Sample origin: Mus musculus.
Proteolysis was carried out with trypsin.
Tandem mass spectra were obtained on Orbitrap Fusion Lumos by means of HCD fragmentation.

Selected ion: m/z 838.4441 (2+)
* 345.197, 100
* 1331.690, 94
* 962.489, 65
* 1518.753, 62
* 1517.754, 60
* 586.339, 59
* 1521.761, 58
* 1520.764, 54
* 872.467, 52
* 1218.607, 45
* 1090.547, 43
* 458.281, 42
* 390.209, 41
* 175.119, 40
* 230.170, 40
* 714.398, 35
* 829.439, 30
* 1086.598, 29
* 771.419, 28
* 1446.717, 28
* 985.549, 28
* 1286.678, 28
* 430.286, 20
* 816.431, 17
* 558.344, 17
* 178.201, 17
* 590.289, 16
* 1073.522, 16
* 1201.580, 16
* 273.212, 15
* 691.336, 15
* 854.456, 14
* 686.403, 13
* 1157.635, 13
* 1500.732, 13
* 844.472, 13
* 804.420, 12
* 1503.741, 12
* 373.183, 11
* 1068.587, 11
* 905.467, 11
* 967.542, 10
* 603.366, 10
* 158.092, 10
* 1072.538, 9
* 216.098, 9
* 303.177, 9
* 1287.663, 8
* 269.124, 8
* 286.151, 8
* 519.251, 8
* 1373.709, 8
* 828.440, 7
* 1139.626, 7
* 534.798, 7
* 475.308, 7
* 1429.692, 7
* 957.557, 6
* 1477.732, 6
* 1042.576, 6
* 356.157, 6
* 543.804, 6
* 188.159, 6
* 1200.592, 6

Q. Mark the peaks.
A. 175.119 -> y1 +R | 303.177 -> y2 +Q | 390.209 -> y3 +S | 519.251 -> y4 +E | 590.289 -> y5 +A | 691.336 -> y6 +T | 804.420 -> y7 +L | 905.467 -> y8 +T | 962.489 -> y9 +G | 1090.547 -> y10 +Q | 1218.607 -> y11 +Q | 1331.690 -> y12 +L | 345.197 -> b1 +[+229.1629]-D | 458.281 -> b2 +L | 586.339 -> b3 +Q | 714.398 -> b4 +Q | 771.419 -> b5 +G | 872.467 -> b6 +T | 985.549 -> b7 +L | 1086.598 -> b8 +T | 1157.635 -> b9 +A | 1286.678 -> b10 +E | 1373.709 -> b11 +S | 158.092 -> y1-17 | 286.151 -> y2-17 | 373.183 -> y3-17 | 1072.538 -> y10-18 | 1073.522 -> y10-17 | 1200.592 -> y11-18 | 1201.580 -> y11-17 | 854.456 -> b6-18 | 967.542 -> b7-18 | 1068.587 -> b8-18 | 1139.626 -> b9-18 | 430.286 -> a2 | 558.344 -> a3 | 686.403 -> a4 | 844.472 -> a6 | 957.557 -> a7 | 829.439 -> p-18^2 | 216.098 -> int. SQ | 230.170 -> cleaved tag

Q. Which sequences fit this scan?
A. [+229.1629]-DLQQGTLTAESQR
Confidence: 99%
Could also be: -

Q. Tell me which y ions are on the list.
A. y1, y2, y3, y4, y5, y6, y7, y8, y9, y10, y11 and y12.